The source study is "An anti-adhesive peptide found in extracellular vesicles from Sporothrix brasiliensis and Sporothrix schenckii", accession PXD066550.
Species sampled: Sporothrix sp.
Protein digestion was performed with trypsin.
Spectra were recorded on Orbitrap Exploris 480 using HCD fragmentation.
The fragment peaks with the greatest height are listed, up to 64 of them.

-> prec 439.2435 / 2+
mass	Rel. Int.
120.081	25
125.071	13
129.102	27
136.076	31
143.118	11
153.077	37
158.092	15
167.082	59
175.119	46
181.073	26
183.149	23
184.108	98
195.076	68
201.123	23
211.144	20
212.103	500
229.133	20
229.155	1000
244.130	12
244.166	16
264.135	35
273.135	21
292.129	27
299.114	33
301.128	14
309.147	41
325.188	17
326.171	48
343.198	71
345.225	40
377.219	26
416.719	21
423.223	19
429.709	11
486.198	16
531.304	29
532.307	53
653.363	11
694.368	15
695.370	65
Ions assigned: -
Best match: unidentified
Observed mass: 876.472 Da